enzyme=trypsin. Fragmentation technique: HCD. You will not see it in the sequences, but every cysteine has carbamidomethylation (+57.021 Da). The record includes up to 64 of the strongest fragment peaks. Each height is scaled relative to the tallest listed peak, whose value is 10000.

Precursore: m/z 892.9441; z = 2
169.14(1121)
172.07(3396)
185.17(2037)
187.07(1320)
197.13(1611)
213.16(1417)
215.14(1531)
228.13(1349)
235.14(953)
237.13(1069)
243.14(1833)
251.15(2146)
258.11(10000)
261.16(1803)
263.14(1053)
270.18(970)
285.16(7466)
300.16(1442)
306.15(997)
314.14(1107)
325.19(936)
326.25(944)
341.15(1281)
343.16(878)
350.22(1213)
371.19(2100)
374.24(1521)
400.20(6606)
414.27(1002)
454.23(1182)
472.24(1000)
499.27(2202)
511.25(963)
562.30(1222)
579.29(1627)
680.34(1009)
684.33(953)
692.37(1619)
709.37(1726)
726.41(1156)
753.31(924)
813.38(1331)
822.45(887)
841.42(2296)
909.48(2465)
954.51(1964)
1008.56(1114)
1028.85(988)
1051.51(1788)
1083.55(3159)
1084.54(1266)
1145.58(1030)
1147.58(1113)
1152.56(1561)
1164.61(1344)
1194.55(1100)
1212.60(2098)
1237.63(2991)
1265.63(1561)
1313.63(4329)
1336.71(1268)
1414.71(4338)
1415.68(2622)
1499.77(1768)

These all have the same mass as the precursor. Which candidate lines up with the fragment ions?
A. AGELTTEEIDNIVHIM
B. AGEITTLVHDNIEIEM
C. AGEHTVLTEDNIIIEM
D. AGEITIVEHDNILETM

Selected: A, AGELTTEEIDNIVHIM. Matched b and y ions by option: 13 for A, 6 for B, 1 for C and 5 for D.

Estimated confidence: almost certain
Ion assignments:
ion	m/z
y2	263.14
y3	400.20
y4	499.27
y6	726.41
y7	841.42
y8	954.51
y9	1083.55
y10	1212.60
y11	1313.63
y12	1414.71
b3	258.11
b4	371.19
b5	472.24
y6-NH3	709.37
b5-H2O	454.23
b7-H2O	684.33
internal-GEL	300.16
internal-IVH	350.22